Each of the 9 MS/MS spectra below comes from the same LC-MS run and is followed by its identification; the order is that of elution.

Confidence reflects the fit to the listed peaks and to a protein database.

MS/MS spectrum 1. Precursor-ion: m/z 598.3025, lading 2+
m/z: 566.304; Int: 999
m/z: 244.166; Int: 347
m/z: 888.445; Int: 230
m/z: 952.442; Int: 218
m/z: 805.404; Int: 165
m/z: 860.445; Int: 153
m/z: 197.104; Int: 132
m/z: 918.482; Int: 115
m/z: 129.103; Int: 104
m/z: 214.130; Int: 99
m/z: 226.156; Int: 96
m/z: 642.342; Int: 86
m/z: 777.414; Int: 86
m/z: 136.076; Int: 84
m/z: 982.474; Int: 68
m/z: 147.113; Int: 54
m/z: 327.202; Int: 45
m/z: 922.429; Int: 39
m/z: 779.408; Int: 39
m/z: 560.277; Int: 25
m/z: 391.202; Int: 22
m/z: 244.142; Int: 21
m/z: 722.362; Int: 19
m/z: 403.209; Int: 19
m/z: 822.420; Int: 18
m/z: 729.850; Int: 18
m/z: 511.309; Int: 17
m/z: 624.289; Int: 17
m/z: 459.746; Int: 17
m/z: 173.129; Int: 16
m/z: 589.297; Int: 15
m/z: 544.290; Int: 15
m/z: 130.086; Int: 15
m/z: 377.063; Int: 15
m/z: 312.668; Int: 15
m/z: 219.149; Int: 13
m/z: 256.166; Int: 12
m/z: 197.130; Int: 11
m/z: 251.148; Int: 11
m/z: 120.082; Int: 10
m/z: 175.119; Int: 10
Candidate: GRPVTMYM(ox)PK, 0.99
Molecular formula: C52H86N14O14S2
Ion assignments: 566.304 (precursor-CH4SO++) | 244.166 (y2) | 888.445 (b8-CH4SO) | 952.442 (b8) | 805.404 (b7) | 197.104 (b2-NH3) | 918.482 (y8-CH4SO) | 129.103 (y1-H2O) | 214.130 (b2) | 226.156 (y2-H2O) | 642.342 (b6) | 777.414 (a7) | 136.076 (imm. Y) | 982.474 (y8) | 147.113 (y1) | 327.202 (y3-CH4SO) | 391.202 (y3) | 403.209 (b7++) | 589.297 (precursor-H2O++) | 130.086 (y1-NH3) | 312.668 (b6-H2O++)

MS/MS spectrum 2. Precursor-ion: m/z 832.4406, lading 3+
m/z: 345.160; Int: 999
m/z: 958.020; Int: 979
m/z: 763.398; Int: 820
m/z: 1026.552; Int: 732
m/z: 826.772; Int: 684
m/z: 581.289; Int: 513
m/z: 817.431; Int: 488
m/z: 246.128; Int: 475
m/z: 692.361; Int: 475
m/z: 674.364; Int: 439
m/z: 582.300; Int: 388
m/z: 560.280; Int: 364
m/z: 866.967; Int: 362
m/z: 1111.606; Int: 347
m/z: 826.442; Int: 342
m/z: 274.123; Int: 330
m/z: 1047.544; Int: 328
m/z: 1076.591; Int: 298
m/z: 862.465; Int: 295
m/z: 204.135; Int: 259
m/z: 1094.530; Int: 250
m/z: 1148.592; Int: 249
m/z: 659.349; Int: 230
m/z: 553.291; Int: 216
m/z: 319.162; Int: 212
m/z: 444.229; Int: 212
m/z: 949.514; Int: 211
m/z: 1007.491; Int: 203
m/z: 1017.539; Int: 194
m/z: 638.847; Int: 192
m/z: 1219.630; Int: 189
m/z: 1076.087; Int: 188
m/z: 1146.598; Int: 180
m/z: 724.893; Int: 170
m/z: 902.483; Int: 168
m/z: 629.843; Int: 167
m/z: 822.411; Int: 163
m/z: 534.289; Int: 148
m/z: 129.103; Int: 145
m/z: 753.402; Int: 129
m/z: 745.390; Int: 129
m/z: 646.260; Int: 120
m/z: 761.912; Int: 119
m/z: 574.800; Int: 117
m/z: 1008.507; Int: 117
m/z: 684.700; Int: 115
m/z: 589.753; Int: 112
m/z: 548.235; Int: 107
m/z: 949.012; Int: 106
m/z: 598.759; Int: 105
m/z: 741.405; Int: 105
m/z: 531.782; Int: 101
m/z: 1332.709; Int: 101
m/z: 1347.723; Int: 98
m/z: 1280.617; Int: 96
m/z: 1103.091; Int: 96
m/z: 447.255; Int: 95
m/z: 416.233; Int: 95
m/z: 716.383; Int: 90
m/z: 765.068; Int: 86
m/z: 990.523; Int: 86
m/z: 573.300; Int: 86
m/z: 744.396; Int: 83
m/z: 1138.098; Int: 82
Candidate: C(cam)LAVHPDRITIATGQVAGTSKDGK, 0.99
Molecular formula: C105H179N33O35S
Ion assignments: 345.160 (b3) | 958.020 (y19++) | 763.398 (y8) | 1026.552 (y20++) | 826.772 (precursor-NH3+++) | 581.289 (b5) | 817.431 (b15++) | 246.128 (a2) | 692.361 (y7) | 674.364 (b12++) | 582.300 (b10++) | 866.967 (b16++) | 1111.606 (y22++) | 826.442 (precursor-H2O+++) | 274.123 (b2) | 1047.544 (y11) | 1076.591 (y21++ isotope) | 862.465 (y9) | 204.135 (y2) | 1148.592 (y12) | 553.291 (a5) | 319.162 (y3) | 444.229 (b4) | 949.514 (y19-NH3++) | 1017.539 (y20-H2O++) | 638.847 (b11++) | 1219.630 (y13) | 1076.087 (y21++) | 1146.598 (b22++) | 724.893 (b13++) | 902.483 (b17++) | 629.843 (b11-H2O++) | 534.289 (y5) | 129.103 (y1-H2O) | 753.402 (b14++) | 745.390 (y8-H2O) | 574.800 (y12++) | 949.012 (y19-H2O++) | 741.405 (y22+++) | 531.782 (b9++) | 1332.709 (y14) | 1347.723 (b12) | 1103.091 (y22-NH3++) | 447.255 (y4) | 416.233 (a4) | 716.383 (b13-NH3++) | 990.523 (y10) | 573.300 (b10-H2O++) | 744.396 (b14-H2O++)

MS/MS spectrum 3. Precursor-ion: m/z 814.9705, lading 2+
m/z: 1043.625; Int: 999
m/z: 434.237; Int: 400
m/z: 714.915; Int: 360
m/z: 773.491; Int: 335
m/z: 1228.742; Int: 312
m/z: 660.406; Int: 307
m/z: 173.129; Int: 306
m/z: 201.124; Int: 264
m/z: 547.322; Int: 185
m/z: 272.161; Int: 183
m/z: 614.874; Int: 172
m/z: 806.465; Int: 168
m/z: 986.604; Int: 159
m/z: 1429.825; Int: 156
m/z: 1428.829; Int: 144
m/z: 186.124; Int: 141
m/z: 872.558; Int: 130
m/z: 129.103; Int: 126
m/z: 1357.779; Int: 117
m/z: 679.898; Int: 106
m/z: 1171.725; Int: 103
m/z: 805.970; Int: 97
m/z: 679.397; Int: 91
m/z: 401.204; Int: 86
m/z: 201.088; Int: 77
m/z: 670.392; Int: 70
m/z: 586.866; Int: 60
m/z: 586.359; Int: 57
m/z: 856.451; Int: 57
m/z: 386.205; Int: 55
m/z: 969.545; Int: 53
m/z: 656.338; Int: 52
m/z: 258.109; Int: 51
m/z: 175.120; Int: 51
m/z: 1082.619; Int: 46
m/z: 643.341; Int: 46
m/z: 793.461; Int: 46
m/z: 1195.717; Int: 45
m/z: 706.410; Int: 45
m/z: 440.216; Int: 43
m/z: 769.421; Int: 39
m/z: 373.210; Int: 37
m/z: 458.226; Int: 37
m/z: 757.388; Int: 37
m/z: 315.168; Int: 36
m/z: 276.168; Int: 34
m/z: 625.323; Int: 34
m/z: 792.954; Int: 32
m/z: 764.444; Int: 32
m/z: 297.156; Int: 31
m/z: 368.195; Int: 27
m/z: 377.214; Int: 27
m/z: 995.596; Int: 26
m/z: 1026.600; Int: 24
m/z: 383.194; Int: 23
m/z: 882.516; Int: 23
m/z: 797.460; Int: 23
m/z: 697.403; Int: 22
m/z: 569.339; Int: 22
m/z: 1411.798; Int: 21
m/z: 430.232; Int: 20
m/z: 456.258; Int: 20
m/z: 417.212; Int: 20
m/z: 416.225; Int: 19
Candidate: TVAEGKGNVILIGTTR, 0.99
Molecular formula: C70H125N21O23
Ion assignments: 1043.625 (y10) | 434.237 (y4) | 714.915 (y14++) | 773.491 (y7) | 1228.742 (y12) | 660.406 (y6) | 173.129 (a2) | 201.124 (b2) | 547.322 (y5) | 272.161 (b3) | 614.874 (y12++) | 806.465 (precursor-NH3++) | 986.604 (y9) | 1429.825 (y14 isotope) | 1428.829 (y14) | 186.124 (internal GK) | 872.558 (y8) | 1357.779 (y13) | 679.898 (y13++ isotope) | 1171.725 (y11) | 805.970 (precursor-H2O++) | 679.397 (y13++) | 401.204 (b4) | 201.088 (internal AE) | 670.392 (y13-H2O++) | 586.866 (y11++ isotope) | 586.359 (y11++) | 856.451 (b9) | 386.205 (internal AEGK) | 969.545 (b10) | 258.109 (internal AEG) | 175.120 (y1) | 1082.619 (b11) | 643.341 (b7) | 1195.717 (b12) | 440.216 (b5-H2O) | 373.210 (a4) | 458.226 (b5) | 757.388 (b8) | 315.168 (internal EGK) | 276.168 (y2) | 764.444 (y15++) | 297.156 (internal EGK-H2O) | 377.214 (y3) | 1026.600 (y10-NH3) | 383.194 (b4-H2O) | 1411.798 (y14-NH3) | 430.232 (a5) | 417.212 (y4-NH3) | 416.225 (y4-H2O)

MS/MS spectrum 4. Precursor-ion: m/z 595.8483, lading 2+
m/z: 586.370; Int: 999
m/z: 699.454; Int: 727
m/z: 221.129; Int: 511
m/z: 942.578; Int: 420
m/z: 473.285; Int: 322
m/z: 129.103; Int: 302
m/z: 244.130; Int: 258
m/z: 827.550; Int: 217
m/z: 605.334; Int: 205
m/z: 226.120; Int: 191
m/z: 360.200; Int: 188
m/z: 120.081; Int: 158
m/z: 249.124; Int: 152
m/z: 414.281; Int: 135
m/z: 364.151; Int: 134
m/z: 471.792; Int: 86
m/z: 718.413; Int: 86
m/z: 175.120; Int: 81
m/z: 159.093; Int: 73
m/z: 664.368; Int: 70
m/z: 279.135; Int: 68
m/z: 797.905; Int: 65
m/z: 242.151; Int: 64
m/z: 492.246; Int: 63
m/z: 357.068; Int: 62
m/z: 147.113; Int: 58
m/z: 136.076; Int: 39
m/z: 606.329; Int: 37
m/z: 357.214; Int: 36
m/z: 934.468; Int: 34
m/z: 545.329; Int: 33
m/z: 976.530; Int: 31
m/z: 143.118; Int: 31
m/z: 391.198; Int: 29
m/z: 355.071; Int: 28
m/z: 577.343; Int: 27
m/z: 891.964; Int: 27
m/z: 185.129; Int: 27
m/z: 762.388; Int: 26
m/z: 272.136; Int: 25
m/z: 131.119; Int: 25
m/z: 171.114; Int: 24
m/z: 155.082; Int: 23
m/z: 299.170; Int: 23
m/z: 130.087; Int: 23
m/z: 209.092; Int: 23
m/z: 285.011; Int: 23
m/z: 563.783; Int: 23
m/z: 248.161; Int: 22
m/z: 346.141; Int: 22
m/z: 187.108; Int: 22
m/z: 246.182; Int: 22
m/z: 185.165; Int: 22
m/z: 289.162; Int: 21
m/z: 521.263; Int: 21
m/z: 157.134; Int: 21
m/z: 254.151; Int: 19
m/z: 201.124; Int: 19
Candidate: TFDKILIANR, 0.99
Molecular formula: C54H91N15O15
Ion assignments: 586.370 (y5) | 699.454 (y6) | 221.129 (a2) | 942.578 (y8) | 473.285 (y4) | 244.130 (internal DK) | 827.550 (y7) | 605.334 (b5) | 360.200 (y3) | 120.081 (imm. F) | 249.124 (b2) | 414.281 (y7++) | 364.151 (b3) | 471.792 (y8++) | 718.413 (b6) | 175.120 (y1) | 492.246 (b4) | 357.214 (internal DKI) | 545.329 (y9++) | 391.198 (internal FDK) | 185.129 (internal IA) | 272.136 (y2-NH3) | 299.170 (internal IAN) | 346.141 (b3-H2O) | 289.162 (y2) | 157.134 (internal IA-CO)

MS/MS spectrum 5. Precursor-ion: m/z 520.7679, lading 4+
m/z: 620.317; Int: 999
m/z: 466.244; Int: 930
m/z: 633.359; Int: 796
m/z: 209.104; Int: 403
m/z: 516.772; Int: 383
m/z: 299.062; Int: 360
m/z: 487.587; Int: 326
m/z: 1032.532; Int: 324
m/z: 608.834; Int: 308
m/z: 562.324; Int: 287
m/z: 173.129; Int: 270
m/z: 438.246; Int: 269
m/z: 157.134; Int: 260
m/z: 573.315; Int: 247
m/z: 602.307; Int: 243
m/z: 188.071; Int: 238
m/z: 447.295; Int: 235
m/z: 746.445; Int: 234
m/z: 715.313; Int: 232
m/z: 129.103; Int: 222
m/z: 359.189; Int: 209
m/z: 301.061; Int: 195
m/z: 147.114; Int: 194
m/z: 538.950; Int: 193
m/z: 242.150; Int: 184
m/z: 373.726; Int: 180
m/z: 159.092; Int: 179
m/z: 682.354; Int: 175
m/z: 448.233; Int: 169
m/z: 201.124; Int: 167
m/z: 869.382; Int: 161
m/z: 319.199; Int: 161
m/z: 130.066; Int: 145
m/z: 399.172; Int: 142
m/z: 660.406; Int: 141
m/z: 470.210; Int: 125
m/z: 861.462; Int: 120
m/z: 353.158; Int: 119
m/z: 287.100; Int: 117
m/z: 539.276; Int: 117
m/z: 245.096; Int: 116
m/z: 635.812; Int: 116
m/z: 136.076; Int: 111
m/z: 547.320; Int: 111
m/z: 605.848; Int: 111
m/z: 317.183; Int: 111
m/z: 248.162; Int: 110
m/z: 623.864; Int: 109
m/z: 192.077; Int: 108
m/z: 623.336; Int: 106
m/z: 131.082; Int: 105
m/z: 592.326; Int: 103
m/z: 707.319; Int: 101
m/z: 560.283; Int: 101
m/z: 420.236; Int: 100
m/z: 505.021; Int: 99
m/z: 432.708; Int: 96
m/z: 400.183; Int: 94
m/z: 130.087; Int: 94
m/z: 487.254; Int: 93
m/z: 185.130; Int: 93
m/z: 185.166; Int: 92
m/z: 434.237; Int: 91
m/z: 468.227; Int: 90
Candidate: AHSGLPGPM(ox)ALGNDLADKATK, 0.99
Molecular formula: C88H146N26O30S
Ion assignments: 620.317 (b7) | 466.244 (b5) | 633.359 (y6) | 209.104 (b2) | 516.772 (y10++) | 487.587 (y14+++) | 1032.532 (y10) | 608.834 (y12++) | 562.324 (y5) | 438.246 (a5) | 157.134 (internal AL-CO) | 573.315 (y11++) | 602.307 (b7-H2O) | 447.295 (y4) | 746.445 (y7) | 129.103 (y1-H2O) | 359.189 (b8++) | 147.114 (y1) | 538.950 (y16+++) | 242.150 (internal ALG) | 373.726 (y7++) | 682.354 (y13++) | 448.233 (b5-H2O) | 319.199 (y3) | 399.172 (internal PGPM(ox)) | 470.210 (internal PGPM(ox)A) | 353.158 (b4) | 287.100 (internal GND) | 245.096 (internal PM(ox)) | 317.183 (y6++) | 248.162 (y2) | 592.326 (a7) | 432.708 (b9++) | 400.183 (internal LGND) | 130.087 (y1-NH3) | 185.130 (internal AL) | 468.227 (b10++)

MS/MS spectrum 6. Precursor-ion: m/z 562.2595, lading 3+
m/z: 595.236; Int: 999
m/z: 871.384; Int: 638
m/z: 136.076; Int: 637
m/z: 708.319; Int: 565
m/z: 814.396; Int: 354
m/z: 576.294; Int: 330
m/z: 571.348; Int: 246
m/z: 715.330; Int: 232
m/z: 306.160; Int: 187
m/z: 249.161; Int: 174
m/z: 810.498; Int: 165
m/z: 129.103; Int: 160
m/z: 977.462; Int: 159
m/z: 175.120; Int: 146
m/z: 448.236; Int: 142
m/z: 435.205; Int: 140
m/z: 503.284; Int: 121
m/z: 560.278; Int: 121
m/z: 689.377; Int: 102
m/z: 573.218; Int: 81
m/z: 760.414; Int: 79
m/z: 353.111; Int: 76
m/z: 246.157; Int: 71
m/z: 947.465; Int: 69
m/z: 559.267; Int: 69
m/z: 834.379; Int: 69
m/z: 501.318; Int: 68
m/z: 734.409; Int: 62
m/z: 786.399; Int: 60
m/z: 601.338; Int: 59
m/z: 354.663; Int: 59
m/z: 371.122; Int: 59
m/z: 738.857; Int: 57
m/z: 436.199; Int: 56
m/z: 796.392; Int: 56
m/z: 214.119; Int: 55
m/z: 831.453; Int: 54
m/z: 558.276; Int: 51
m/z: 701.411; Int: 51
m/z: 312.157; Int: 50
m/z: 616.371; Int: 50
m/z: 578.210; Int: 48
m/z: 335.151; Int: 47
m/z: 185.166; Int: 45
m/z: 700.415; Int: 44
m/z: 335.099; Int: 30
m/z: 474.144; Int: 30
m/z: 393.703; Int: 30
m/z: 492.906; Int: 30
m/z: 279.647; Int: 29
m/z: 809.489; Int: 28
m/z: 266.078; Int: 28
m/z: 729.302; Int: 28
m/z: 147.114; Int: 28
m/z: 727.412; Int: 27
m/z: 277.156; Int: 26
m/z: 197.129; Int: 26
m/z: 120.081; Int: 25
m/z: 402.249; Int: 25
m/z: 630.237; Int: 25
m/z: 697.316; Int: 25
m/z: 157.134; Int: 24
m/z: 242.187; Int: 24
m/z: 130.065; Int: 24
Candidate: LKADDDGVYLC(cam)EMR, 0.98
Molecular formula: C70H113N19O25S2
Ion assignments: 595.236 (y4) | 871.384 (y6) | 136.076 (imm. Y) | 708.319 (y5) | 814.396 (b8) | 715.330 (b7) | 306.160 (y2) | 249.161 (internal YL-CO) | 977.462 (b9) | 175.120 (y1) | 435.205 (y3) | 786.399 (a8) | 354.663 (y5++) | 436.199 (y6++) | 796.392 (b8-H2O) | 578.210 (y4-NH3) | 277.156 (internal YL) | 697.316 (b7-H2O) | 242.187 (b2)

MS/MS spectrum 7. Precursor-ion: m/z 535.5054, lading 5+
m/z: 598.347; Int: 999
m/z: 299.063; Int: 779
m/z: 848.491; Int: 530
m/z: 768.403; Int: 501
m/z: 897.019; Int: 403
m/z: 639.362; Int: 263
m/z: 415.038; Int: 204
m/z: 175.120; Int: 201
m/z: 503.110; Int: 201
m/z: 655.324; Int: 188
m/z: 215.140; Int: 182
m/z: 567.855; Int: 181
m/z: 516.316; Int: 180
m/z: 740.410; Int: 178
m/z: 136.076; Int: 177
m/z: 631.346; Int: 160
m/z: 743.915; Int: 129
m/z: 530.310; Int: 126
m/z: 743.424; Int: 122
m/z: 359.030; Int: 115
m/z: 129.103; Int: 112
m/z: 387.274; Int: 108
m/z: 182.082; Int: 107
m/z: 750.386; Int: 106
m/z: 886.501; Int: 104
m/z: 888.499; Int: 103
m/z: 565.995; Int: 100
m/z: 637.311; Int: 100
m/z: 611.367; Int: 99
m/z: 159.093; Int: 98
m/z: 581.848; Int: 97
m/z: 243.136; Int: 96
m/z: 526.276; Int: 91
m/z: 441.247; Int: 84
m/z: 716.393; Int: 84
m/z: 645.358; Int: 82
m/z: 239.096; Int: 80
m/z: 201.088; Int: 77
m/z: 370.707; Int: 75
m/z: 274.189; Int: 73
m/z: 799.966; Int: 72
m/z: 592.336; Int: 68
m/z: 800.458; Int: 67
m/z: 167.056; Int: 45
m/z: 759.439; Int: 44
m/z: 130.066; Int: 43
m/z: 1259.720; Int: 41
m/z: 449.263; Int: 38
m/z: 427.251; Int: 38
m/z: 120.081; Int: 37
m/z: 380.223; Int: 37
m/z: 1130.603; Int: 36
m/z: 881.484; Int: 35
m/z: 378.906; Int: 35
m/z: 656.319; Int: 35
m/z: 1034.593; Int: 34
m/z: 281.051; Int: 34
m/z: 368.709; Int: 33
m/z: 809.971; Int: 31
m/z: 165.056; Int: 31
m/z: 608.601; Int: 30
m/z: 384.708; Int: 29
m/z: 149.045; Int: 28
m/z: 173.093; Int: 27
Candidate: IEGRPGASLPPLNLKELEKDLIDR, 0.90
Molecular formula: C118H201N33O37
Ion assignments: 598.347 (y15+++) | 848.491 (y14++) | 768.403 (b8) | 897.019 (y15++) | 175.120 (y1) | 215.140 (a2) | 516.316 (y4) | 740.410 (a8) | 631.346 (y5) | 743.424 (y12++) | 750.386 (b8-H2O) | 888.499 (y15-NH3++) | 565.995 (y14+++) | 243.136 (b2) | 441.247 (b9++) | 799.966 (y13++) | 759.439 (y6) | 380.223 (y6++) | 1130.603 (y9) | 881.484 (b9) | 384.708 (b8++)

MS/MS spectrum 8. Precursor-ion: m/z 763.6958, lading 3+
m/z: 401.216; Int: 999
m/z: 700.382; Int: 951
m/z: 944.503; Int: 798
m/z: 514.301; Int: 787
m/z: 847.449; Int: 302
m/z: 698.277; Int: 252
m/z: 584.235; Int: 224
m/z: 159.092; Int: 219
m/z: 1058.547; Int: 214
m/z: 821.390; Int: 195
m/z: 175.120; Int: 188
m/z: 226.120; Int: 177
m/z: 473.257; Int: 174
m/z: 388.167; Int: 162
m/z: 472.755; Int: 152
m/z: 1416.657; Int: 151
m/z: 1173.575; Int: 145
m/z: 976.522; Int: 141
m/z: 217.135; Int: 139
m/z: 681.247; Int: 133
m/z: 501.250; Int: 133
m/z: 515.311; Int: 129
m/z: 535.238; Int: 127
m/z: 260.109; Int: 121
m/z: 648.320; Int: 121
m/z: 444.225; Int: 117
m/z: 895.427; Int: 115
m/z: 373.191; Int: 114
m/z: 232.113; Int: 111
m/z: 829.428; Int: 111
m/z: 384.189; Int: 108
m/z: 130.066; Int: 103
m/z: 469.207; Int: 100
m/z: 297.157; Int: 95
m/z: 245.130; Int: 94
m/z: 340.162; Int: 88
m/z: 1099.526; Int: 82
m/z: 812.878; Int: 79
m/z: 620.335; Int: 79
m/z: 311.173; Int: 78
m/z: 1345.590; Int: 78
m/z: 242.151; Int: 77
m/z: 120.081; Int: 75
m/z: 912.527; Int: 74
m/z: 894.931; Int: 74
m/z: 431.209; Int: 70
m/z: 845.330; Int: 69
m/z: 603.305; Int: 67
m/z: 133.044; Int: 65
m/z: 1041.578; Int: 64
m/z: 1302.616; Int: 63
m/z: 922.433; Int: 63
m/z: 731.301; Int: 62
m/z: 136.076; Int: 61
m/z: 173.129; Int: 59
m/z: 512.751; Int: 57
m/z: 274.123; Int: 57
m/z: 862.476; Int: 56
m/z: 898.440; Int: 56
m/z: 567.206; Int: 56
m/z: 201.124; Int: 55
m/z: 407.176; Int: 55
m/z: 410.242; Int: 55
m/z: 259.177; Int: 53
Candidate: GAIC(cam)VFPQNEDNPFWIPER, 0.99
Molecular formula: C104H149N27O30S
Ion assignments: 401.216 (y3) | 700.382 (y5) | 944.503 (y7) | 514.301 (y4) | 847.449 (y6) | 698.277 (internal PQNEDN) | 584.235 (internal PQNED) | 159.092 (imm. W) | 1058.547 (y8) | 821.390 (y13++) | 175.120 (y1) | 226.120 (internal PQ) | 473.257 (a5) | 472.755 (y7++) | 1416.657 (y11) | 1173.575 (y9) | 217.135 (internal FP-CO) | 501.250 (b5) | 260.109 (internal C(cam)V) | 648.320 (b6) | 895.427 (y14++ isotope) | 373.191 (internal IC(cam)V) | 232.113 (internal C(cam)V-CO) | 384.189 (y3-NH3) | 469.207 (internal PQNE) | 245.130 (internal FP) | 340.162 (internal PQN) | 812.878 (y13-NH3++) | 1345.590 (b12) | 242.151 (b3) | 120.081 (imm. F) | 894.931 (y14++) | 431.209 (internal PFW) | 133.044 (imm. C(cam)) | 1302.616 (y10) | 274.123 (internal IC(cam)) | 407.176 (internal C(cam)VF)

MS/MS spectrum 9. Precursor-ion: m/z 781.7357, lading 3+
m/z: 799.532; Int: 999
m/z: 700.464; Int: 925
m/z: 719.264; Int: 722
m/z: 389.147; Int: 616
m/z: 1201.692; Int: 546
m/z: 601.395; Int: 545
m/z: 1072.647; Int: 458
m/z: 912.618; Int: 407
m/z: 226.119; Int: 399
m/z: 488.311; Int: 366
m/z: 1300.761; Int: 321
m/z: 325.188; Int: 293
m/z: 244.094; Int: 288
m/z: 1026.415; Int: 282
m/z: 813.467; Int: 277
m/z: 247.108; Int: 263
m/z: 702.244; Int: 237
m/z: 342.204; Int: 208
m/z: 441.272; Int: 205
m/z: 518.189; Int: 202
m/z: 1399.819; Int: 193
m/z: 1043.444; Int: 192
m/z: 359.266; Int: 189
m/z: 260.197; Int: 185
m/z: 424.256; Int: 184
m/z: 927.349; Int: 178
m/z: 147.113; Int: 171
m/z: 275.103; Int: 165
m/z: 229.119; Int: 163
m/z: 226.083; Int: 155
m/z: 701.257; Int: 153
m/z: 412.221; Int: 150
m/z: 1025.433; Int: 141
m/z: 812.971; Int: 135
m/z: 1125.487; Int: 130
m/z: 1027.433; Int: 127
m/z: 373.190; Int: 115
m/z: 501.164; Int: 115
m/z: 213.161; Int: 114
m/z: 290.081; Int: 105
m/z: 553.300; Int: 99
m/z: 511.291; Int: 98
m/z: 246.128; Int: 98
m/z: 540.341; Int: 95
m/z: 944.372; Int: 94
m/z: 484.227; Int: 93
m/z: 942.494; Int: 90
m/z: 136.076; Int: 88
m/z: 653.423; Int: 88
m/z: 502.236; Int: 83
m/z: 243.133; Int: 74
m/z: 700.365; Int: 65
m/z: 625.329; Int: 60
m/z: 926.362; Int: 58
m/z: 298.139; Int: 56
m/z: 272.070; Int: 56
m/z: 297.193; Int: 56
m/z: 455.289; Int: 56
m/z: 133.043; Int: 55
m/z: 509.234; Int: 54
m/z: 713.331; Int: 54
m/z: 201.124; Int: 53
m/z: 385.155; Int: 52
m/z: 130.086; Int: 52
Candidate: (pyro)-QYNENSPQVVEC(cam)LVVLEVLK, 0.99
Molecular formula: C104H167N25O34S
Ion assignments: 799.532 (y7) | 700.464 (y6) | 719.264 (b6) | 389.147 (b3) | 1201.692 (y10) | 601.395 (y5) | 1072.647 (y9) | 912.618 (y8) | 226.119 (internal PQ) | 488.311 (y4) | 1300.761 (y11) | 325.188 (internal PQV) | 244.094 (internal NE) | 1026.415 (b9-NH3) | 247.108 (a2) | 702.244 (b6-NH3) | 342.204 (internal VLE) | 441.272 (internal VVLE) | 518.189 (b4) | 1399.819 (y12) | 1043.444 (b9) | 359.266 (y3) | 260.197 (y2) | 424.256 (internal PQVV) | 927.349 (b8-NH3) | 147.113 (y1) | 275.103 (b2) | 229.119 (internal VE) | 226.083 (internal NE-H2O) | 701.257 (b6-H2O) | 412.221 (internal SPQV) | 1025.433 (b9-H2O) | 812.971 (y14++) | 1125.487 (b10-NH3) | 373.190 (internal C(cam)LV) | 501.164 (b4-NH3) | 213.161 (internal LV) | 290.081 (internal EC(cam)) | 553.300 (internal PQVVE) | 944.372 (b8) | 136.076 (imm. Y) | 502.236 (internal VEC(cam)L) | 243.133 (internal LE) | 926.362 (b8-H2O) | 272.070 (internal EC(cam)-H2O) | 455.289 (internal LEVL) | 133.043 (imm. C(cam)) | 713.331 (internal PQVVEC(cam)) | 201.124 (internal VE-CO) | 130.086 (y1-NH3)

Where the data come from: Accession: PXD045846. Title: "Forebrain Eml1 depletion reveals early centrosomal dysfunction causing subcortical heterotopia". This one is from Mus musculus. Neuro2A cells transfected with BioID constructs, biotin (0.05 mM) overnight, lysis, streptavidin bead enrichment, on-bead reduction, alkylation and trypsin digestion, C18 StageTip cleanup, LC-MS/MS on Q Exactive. Experimental condition: strain: Neuro2A; material: cells; genotype: BioID-EML1 wild type; treatment: biotin; dose: 0.05 mM; extract: streptavidin pull-down of biotinylated proteins. Digestion of the proteins employed trypsin. Data were collected with HCD fragmentation on Q Exactive.